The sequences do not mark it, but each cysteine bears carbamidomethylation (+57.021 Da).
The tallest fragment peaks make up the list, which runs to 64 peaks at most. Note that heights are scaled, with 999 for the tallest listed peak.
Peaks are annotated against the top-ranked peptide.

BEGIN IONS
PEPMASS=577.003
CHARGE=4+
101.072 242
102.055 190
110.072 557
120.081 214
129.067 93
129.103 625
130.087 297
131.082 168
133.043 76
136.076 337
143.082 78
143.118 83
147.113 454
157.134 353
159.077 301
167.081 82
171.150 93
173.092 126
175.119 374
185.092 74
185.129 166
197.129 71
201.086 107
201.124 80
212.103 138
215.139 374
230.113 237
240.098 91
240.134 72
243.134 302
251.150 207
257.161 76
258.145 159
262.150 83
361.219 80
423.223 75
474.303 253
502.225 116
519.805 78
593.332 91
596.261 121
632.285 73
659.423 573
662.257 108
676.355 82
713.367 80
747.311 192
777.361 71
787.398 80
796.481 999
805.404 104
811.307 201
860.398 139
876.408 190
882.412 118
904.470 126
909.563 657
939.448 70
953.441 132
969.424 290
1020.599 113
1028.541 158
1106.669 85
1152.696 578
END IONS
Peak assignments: [(129.10, "y1-H2O+"), (110.07, "imm. H"), (147.11, "y1+"), (130.09, "y1-NH3+"), (101.07, "imm. Q"), (120.08, "imm. F"), (102.06, "imm. E"), (502.23, "b4+"), (662.26, "b5+"), (133.04, "imm. C(cam)"), (777.36, "y6+")]
What it could be:
1. TRDECPNPNCGAGVFM[Oxidation]AQHK (60%)
Measured neutral mass: 2303.983 Da

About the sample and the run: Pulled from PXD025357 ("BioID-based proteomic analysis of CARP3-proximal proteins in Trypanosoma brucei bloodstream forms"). organism=Trypanosoma brucei. Conditions of this sample: material: cells; time: bloodstream form. Cleaved with trypsin. Acquired on Q Exactive. The software merged each recognised isotope cluster into one peak at charge 1.